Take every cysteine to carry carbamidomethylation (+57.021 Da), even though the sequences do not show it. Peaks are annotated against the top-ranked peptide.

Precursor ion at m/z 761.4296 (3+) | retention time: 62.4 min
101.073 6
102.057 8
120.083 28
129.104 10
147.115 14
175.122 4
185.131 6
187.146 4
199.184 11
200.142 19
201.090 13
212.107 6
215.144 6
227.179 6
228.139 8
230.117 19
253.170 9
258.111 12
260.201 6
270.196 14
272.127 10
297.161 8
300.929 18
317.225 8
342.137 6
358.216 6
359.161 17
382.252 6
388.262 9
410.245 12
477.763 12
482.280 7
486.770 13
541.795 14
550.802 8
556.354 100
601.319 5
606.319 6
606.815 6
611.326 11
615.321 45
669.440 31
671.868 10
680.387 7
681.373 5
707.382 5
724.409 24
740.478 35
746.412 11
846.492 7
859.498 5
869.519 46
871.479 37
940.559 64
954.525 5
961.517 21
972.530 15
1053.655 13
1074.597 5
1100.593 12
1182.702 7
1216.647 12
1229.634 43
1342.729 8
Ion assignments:
y1 147.115
y2 260.201
y3 317.225
y4 388.262
y6 556.354
y7 669.440
y8 740.478
y9 869.519
y10 940.559
y11 1053.655
b2 270.196
b4 482.280
b5 611.326
b6 724.409
b7 871.479
b8 972.530
b8^2 486.770
b9 1100.593
b9^2 550.802
b10 1229.634
b10^2 615.321
b11 1342.729
b11^2 671.868
b12^2 707.382
y1-18 129.104
b2-17 253.170
b3-18^2 175.122
b5-18^2 297.161
b8-18 954.525
b8-18^2 477.763
b9-18^2 541.795
b10-18^2 606.319
int IA 185.131
int AE 201.090
int TQ-18 212.107
int TQ 230.117
int QE 258.111
int AEA 272.127
int PDE 342.137
int TQE 359.161
int PAAGI 410.245
imm Q 101.073
imm E 102.057
imm F 120.083
b10-18^2 iso1 606.815
Match: IRPDELFTQEIAEAIPAAGIK - very high, 99%
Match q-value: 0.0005; Organism: Brochothrix thermosphacta; Peptide ends: one end was not made by the enzyme; Order not fixed by the main ion series: I1-R2, P3-D4, P16-A17

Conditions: Experimental condition: material: bacterial cells; medium: meat simulation medium; time: exponential growth phase. Protein cleavage by trypsin. Mass spectrometer: Q Exactive HF-X. Fragmentation method: HCD.